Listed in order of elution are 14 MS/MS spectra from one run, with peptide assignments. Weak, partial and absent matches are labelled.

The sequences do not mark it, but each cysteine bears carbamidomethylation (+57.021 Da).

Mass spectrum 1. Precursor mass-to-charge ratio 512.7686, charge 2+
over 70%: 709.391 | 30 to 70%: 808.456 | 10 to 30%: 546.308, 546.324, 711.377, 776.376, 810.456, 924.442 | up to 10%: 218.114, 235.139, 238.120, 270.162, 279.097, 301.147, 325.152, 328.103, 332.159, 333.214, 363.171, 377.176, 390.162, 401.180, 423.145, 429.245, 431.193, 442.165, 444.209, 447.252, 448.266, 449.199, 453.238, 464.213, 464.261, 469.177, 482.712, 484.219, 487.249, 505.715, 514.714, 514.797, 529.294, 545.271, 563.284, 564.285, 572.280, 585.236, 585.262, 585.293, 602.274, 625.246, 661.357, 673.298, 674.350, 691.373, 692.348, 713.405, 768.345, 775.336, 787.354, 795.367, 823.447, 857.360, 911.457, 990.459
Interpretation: DTVYVNSVK
Confidence: 0.99
Formula: C45H73N11O16 | Calculated monoisotopic mass: 1023.5237 Da | Intensity explained: 37% | Bond coverage: 5 of 8 | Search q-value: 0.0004
Fragment matches:
709.391  y6
808.456  y7
546.324  y5
447.252  y4
333.214  y3
529.294  y5-NH3
464.213  int(YVNS)
429.245  y4-H2O
691.373  y6-H2O

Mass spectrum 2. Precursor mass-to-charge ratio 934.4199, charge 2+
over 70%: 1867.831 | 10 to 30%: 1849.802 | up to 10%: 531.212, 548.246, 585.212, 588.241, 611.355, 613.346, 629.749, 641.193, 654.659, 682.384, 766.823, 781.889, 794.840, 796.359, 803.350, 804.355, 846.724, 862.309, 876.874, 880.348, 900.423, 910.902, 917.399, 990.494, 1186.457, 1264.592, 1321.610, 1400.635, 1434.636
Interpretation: VYGNNGCNGYSASYTLK
Confidence: 0.90
Formula: C80H118N22O28S | Calculated monoisotopic mass: 1866.8207 Da | Intensity explained: 69% | Bond coverage: 4 of 16 | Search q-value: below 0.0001
Fragment matches:
1867.831  parent
1434.636  y13
548.246  b5
588.241  b6-NH3
803.350  y15^2
794.840  y15-NH3^2
862.309  b8-NH3
1186.457  b11

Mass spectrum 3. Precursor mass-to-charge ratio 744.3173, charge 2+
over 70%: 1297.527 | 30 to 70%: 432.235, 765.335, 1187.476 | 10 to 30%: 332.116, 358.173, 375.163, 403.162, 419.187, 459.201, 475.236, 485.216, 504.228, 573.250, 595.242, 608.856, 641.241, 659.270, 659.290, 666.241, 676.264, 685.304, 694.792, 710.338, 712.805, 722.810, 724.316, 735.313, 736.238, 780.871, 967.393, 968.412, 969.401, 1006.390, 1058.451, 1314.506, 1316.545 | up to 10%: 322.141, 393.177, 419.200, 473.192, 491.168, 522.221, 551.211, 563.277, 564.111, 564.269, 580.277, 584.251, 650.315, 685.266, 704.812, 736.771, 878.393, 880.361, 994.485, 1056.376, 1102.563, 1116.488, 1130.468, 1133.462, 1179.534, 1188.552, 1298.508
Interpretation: TAQGYSDDSMWAR
Confidence: 0.99
Formula: C62H90N18O23S | Calculated monoisotopic mass: 1486.6147 Da | Intensity explained: 34% | Bond coverage: 8 of 12 | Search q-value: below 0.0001
Fragment matches:
1297.527  y11-H2O
1187.476  y10
765.335  y6
432.235  y3
735.313  parent-H2O^2
967.393  y8
358.173  b4
1130.468  y9
563.277  y4
1298.508  y11-NH3
880.361  y7
650.315  y5

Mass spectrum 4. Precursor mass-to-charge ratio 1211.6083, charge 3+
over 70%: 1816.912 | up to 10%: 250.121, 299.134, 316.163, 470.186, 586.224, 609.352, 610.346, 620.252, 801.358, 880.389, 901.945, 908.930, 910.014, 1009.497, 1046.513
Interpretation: CNAVGPGYIETALLKDNLNNDAM(+15.99)NAVAAKAPMNR
Confidence: 0.30
Could also be: CNAVGPGYIETALLKDNLNNDAMNAVAAKAPM(+15.99)NR (0.30); something unlisted (0.40)
Fragment matches, taking the likeliest candidate:
1816.912  b17
908.930  y17^2

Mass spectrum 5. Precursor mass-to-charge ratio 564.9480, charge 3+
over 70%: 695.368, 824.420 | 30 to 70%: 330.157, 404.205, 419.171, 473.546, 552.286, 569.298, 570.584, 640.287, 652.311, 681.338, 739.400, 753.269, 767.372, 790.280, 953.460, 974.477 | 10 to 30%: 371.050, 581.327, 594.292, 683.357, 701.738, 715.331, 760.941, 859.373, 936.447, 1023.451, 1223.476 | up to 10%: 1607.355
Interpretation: TKPANGNWENFSSLK
Confidence: 0.90
Formula: C75H113N21O24 | Calculated monoisotopic mass: 1691.8267 Da | Intensity explained: 31% | Bond coverage: 5 of 14 | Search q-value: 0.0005
Fragment matches:
695.368  y6
824.420  y7
569.298  b6
404.205  y7-NH3^2
552.286  b6-NH3
581.327  y5
683.357  b7

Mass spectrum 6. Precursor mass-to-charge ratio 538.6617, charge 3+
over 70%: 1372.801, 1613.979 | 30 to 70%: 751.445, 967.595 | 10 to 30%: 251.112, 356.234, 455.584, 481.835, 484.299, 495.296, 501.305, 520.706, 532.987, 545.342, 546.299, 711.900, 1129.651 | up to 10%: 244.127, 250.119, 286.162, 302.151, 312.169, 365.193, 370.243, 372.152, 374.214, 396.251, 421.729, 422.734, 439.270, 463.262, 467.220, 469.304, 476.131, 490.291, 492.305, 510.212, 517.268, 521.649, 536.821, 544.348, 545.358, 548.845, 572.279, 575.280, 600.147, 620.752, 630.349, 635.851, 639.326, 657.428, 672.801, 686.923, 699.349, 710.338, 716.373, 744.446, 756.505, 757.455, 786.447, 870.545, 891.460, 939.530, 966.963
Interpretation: LKNYKPNVIGLNLK
Confidence: 0.99
Formula: C75H128N20O19 | Calculated monoisotopic mass: 1612.9665 Da | Intensity explained: 42% | Bond coverage: 7 of 13 | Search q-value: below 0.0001
Fragment matches:
1372.801  y12
1613.979  parent
967.595  y9
532.987  parent-NH3^3
484.299  y9^2
356.234  b3
939.530  b8-H2O
544.348  y5
657.428  y6
870.545  y8
439.270  int(KPNV)
744.446  b6
370.243  y7-NH3^2
756.505  y7

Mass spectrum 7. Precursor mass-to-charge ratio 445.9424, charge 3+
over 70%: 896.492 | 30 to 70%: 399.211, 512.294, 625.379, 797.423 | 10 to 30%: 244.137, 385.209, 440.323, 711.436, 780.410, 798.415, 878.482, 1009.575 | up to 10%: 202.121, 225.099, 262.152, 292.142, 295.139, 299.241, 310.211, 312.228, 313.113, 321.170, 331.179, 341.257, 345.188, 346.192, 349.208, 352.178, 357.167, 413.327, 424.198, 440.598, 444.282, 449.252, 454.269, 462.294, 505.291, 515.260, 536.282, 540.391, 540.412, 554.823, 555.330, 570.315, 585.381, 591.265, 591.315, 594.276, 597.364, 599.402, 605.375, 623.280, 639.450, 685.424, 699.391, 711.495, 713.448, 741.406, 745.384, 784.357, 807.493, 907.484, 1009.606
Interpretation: KVVIVGDILHSR
Confidence: 0.99
Formula: C60H106N18O16 | Calculated monoisotopic mass: 1334.8034 Da | Intensity explained: 62% | Bond coverage: 8 of 11 | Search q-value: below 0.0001
Fragment matches:
896.492  y8
797.423  y7
399.211  y3
625.379  y5
512.294  y4
1009.575  y9
711.436  b7
385.209  int(IVGD)
244.137  y2-H2O
440.323  b4
878.482  y8-H2O
780.410  y7-NH3
262.152  y2
505.291  y9^2
312.228  int(VVI)
225.099  int(HS)
554.823  y10^2
807.493  b8-NH3
310.211  b3-NH3
299.241  a3

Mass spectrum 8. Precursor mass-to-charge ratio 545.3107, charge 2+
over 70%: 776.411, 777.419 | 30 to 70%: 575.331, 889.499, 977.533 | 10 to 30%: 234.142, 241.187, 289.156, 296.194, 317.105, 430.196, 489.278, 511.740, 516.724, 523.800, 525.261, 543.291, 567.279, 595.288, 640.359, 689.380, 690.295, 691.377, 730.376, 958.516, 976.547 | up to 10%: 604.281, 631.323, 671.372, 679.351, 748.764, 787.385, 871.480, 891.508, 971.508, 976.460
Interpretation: LSISNDLISK
Confidence: 0.50
Could also be: LSLSNDLISK (0.50)
Fragment matches, taking the likeliest candidate:
776.411  y7
889.499  y8
575.331  y5
958.516  y9-H2O
689.380  y6
976.547  y9
234.142  y2
296.194  b3-H2O
671.372  y6-H2O
871.480  y8-H2O

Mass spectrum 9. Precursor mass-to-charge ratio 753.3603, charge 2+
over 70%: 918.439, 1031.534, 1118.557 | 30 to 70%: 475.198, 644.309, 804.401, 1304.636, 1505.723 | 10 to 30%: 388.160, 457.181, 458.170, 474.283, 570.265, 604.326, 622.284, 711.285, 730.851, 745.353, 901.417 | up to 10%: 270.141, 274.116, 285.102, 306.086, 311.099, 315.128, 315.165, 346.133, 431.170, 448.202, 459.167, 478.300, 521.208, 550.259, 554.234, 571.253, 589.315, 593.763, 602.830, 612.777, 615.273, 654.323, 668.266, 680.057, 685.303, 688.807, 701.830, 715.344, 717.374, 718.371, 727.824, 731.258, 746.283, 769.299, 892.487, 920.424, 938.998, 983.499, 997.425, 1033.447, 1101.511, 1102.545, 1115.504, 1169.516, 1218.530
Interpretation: SNWSINSNEWIR
Confidence: 0.99
Formula: C66H96N20O21 | Calculated monoisotopic mass: 1504.7059 Da | Intensity explained: 64% | Bond coverage: 8 of 11 | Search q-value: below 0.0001
Fragment matches:
918.439  y7
1031.534  y8
1118.557  y9
804.401  y6
1304.636  y10
475.198  b4
1505.723  parent
644.309  y10-NH3^2
388.160  b3
474.283  y3
457.181  b4-H2O
570.265  b5-H2O
458.170  b4-NH3
901.417  y7-NH3
717.374  y5
274.116  int(WS)
1218.530  b10
571.253  b5-NH3
315.165  int(SIN)
685.303  b6-NH3
1101.511  y9-NH3

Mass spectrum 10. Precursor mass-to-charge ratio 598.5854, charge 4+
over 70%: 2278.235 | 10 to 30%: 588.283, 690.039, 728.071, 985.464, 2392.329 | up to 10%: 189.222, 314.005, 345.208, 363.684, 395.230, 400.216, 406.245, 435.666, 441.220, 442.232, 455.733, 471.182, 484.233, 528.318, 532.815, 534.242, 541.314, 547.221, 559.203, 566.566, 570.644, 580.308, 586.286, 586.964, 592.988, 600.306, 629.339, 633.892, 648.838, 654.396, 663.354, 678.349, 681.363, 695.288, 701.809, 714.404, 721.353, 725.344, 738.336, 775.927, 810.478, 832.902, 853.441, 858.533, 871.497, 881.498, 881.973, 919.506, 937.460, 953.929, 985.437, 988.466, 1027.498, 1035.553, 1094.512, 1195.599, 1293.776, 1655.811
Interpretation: IPITEKIQISALVPYHFHER
Confidence: 0.99
Formula: C112H175N29O29 | Calculated monoisotopic mass: 2390.3111 Da | Intensity explained: 42% | Bond coverage: 10 of 19 | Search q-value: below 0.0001
Fragment matches:
2278.235  y19
985.464  y7
690.039  y17^3
588.283  y4
570.644  y14^3
654.396  b12^2
725.344  y5
441.220  y3
678.349  y11^2
484.233  y7-H2O^2
400.216  int(QISA)
919.506  y15^2

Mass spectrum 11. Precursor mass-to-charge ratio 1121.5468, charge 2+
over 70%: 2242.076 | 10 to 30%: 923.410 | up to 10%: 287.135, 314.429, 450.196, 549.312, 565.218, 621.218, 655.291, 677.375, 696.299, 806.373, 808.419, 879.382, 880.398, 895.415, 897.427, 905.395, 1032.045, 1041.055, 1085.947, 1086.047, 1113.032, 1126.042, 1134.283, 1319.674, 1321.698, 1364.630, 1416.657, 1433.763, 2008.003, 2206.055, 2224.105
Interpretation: YASAGDGSTIPTAIEMQVFQR
Confidence: 0.90
Formula: C97H152N26O33S | Calculated monoisotopic mass: 2241.0736 Da | Intensity explained: 81% | Bond coverage: 7 of 20 | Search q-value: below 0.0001
Fragment matches:
2242.076  parent
923.410  b10
905.395  b10-H2O
1319.674  y11
2008.003  y19
1113.032  parent-NH3^2
677.375  y5
808.419  y6
895.415  a10
565.218  b6
450.196  b5
287.135  int(ASAG)
1416.657  b15-H2O
549.312  y4

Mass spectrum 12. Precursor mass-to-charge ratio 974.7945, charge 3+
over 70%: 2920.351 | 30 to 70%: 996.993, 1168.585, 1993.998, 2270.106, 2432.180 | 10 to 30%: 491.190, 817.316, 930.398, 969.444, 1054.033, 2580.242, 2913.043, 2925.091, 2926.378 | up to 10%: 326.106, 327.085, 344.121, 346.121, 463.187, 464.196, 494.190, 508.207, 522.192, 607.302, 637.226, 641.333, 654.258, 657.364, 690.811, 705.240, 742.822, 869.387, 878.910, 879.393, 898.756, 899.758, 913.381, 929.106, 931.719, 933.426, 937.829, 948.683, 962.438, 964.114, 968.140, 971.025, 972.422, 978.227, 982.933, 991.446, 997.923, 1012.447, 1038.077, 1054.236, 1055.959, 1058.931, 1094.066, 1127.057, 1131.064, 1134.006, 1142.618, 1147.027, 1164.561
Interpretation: DNNFYYIPNSHFEIPEGDIPLNGEK
Confidence: 0.90
Formula: C133H188N32O43 | Calculated monoisotopic mass: 2921.3508 Da | Intensity explained: 33% | Bond coverage: 8 of 24 | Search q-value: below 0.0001
Fragment matches:
1168.585  y11
996.993  y18^2
2432.180  y21
930.398  b7
817.316  b6
491.190  b4
654.258  b5
657.364  y6
326.106  b3-H2O
637.226  b5-NH3
913.381  b7-NH3
641.333  y12^2
869.387  b14-NH3^2
344.121  b3

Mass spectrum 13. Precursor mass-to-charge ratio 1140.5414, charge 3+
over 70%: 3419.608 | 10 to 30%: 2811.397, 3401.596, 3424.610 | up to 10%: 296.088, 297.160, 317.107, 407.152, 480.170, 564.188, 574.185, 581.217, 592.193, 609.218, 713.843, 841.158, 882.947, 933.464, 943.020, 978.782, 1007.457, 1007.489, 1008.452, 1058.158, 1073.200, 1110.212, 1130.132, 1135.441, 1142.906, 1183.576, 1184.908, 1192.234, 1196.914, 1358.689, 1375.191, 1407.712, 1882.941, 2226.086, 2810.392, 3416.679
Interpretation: SDYNEPFEIVLVEDGSSIPCKDVVMTYQGK
Confidence: 0.60
Could also be: something unlisted (0.40)
Fragment matches:
3419.608  parent
2811.397  y25
609.218  b5
2226.086  y20
592.193  b5-NH3
480.170  b4
1007.457  y18^2
581.217  a5

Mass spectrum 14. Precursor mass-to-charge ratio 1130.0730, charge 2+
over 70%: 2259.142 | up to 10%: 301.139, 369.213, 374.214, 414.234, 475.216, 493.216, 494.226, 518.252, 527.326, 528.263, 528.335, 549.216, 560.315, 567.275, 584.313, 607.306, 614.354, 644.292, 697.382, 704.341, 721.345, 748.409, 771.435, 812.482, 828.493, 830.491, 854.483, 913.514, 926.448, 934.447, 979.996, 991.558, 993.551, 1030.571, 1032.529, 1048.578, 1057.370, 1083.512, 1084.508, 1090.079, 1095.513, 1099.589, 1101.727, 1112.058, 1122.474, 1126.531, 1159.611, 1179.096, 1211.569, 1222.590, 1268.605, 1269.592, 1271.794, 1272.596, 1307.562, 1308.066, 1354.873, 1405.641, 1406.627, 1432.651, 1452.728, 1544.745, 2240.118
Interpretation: SGGVLISTLYGGASYLNLM(+15.99)NGR
Confidence: 0.90
Formula: C98H159N27O32S | Calculated monoisotopic mass: 2258.1365 Da | Intensity explained: 46% | Bond coverage: 10 of 21 | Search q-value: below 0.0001
Fragment matches:
2259.142  parent
991.558  b10
414.234  b5
527.326  b6
614.354  b7
979.996  y18^2
697.382  b8-H2O
493.216  y4
1544.745  y14
1211.569  y11
1268.605  y12
1048.578  b11
828.493  b9
1083.512  y9
1030.571  b11-H2O

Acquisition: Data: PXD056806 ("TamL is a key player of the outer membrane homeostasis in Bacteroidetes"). The biological source of the sample is Flavobacterium johnsoniae. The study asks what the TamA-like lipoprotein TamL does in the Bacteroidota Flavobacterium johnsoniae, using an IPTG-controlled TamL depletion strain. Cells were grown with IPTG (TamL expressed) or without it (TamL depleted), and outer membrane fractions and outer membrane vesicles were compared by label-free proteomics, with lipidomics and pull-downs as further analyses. Sample conditions: medium: CYE medium. Peptides were produced with trypsin as the protease. Source instrument: timsTOF Pro.